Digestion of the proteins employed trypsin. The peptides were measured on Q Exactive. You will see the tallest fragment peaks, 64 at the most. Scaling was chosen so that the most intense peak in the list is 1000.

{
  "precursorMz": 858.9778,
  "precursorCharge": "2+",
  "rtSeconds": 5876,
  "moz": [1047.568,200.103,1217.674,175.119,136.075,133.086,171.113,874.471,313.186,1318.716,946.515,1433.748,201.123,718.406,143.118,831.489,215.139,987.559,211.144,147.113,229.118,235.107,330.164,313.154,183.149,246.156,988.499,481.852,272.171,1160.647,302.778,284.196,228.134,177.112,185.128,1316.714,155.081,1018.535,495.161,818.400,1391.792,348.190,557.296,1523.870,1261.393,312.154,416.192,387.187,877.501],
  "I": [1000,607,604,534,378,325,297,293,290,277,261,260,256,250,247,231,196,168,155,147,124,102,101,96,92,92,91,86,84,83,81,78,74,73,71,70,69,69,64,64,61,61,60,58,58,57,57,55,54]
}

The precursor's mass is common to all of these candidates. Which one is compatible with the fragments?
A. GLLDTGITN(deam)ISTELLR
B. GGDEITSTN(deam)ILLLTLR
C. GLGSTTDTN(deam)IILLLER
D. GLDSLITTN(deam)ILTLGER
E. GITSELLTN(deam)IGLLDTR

The peptide is GLLDTGITN(deam)ISTELLR (A). The matched b and y ions number 12 for A, 1 for B, 3 for C, 2 for D and 2 for E.

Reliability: very strong
Annotated peaks: 143.12 -> a2 | 171.11 -> b2 | 175.12 -> y1 | 201.12 -> internal-IS | 215.14 -> internal-IT | 229.12 -> internal-LD | 284.20 -> b3 | 312.15 -> internal-LDT-H2O | 330.16 -> internal-LDT | 387.19 -> internal-LDTG | 557.30 -> b6 | 718.41 -> y6 | 831.49 -> y7 | 946.52 -> y8 | 1047.57 -> y9 | 1160.65 -> y10 | 1217.67 -> y11 | 1318.72 -> y12 | 1433.75 -> y13